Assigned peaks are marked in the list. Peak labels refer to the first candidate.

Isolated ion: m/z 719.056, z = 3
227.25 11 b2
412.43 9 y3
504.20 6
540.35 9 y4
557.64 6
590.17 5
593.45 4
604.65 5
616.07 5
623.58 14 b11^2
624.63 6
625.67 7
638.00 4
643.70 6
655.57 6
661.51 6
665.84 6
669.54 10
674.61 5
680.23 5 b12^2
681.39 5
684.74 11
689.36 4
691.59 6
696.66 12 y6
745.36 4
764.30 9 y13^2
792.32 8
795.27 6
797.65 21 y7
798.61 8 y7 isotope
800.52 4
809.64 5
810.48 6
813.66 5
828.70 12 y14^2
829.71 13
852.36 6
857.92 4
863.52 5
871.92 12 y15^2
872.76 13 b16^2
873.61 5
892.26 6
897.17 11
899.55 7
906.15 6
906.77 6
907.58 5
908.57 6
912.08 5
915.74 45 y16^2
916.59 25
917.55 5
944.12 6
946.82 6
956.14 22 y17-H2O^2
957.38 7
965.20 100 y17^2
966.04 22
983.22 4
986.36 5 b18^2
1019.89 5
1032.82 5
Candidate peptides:
1. LLVSSEDYGR[Label:13C(6)15N(4)]DLTGVQNLR[Label:13C(6)15N(4)], 0.99
PTMs: a heavy SILAC label on R10 and a heavy SILAC label on R19
Elemental formula: C79[13C]12H151N19[15N]8O32
Monoisotopic mass: 2154.1184 Da
Matched intensity: 49%
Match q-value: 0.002
Order not fixed by the main ion series: D7-D11, G14-V15, N17-L18

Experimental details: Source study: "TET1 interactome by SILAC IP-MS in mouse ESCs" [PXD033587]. The sample was taken from Mus musculus. Sample conditions: material: embryonic stem cells; silac mix: empty vector IP (light) vs Tet1 FLAG IP (heavy). The digest was prepared with trypsin. The peptide ions were fragmented by CID; the mass spectrometer was LTQ Orbitrap Velos. Low-resolution MS/MS; allow 0.5 m/z on fragment masses.